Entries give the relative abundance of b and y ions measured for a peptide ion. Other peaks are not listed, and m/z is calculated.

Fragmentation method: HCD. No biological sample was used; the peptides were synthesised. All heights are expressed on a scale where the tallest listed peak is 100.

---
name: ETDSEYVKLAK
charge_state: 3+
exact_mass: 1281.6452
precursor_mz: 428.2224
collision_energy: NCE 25
mz: [526.785, 469.271, 361.234, 721.461, 425.755, 558.397, 459.329, 577.309, 147.113, 331.234, 230.168, 850.503, 218.150, 279.702, 231.098, 937.535, 433.157, 1052.562]
i: [100, 63, 20, 16, 14, 11, 10, 9, 8, 7, 5, 5, 5, 3, 1, 1, 1, 1]
annotation: ["y9^2", "y8^2", "y6^2", "y6", "y7^2", "y5", "y4", "y10^2", "y1", "y3", "y4^2", "y7", "y2", "y5^2", "b2", "y8", "b4", "y9"]

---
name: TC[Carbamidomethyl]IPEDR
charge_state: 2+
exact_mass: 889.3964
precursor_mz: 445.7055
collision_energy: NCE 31
mz: [516.241, 262.086, 629.325, 175.119, 290.146, 789.356, 375.170, 258.624, 419.188]
i: [100, 50, 36, 12, 10, 4, 4, 3, 1]
annotation: ["y4", "b2", "y5", "y1", "y2", "y6", "b3", "y4^2", "y3"]

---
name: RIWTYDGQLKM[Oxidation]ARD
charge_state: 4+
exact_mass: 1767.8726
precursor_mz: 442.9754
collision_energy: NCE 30
mz: [525.256, 557.319, 467.742, 606.788, 134.045, 270.192, 456.272, 749.397, 636.313, 508.218, 361.183, 657.311]
i: [100, 67, 62, 58, 33, 31, 29, 20, 20, 15, 13, 13]
annotation: ["y9^2", "b4", "y8^2", "y10^2", "y1", "b2", "b3", "y6", "y5", "y4", "y3", "y11^2"]

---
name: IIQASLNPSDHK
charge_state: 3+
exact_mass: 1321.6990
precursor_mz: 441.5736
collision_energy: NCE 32
mz: [583.283, 284.172, 697.326, 897.442, 227.175, 200.103, 486.231, 968.480, 292.145, 355.234, 399.199, 810.410, 147.113, 426.271, 513.303, 349.167, 449.225, 484.743, 405.709, 548.773]
i: [100, 44, 23, 16, 15, 14, 12, 12, 12, 9, 7, 7, 6, 6, 4, 4, 2, 2, 1, 1]
annotation: ["y5", "y2", "y6", "y8", "b2", "y3^2", "y4", "y9", "y5^2", "b3", "y3", "y7", "y1", "b4", "b5", "y6^2", "y8^2", "y9^2", "y7^2", "y10^2"]

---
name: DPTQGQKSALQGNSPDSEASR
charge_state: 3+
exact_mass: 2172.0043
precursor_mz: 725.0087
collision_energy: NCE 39
mz: [549.263, 761.342, 1019.439, 664.290, 213.087, 333.188, 848.374, 175.119, 314.135, 381.175, 1147.497, 962.417, 462.231, 627.273, 442.193, 913.437, 262.151, 1260.582, 1331.619, 499.215, 1418.651, 842.400, 424.691, 1026.521]
i: [100, 94, 53, 40, 36, 34, 32, 27, 22, 17, 13, 11, 11, 11, 10, 9, 8, 7, 5, 5, 4, 4, 3, 3]
annotation: ["y5", "y7", "y10", "y6", "b2", "y3", "y8", "y1", "b3", "y7^2", "y11", "y9", "y4", "b6", "b4", "b9", "y2", "y12", "y13", "b5", "y14", "b8", "y8^2", "b10"]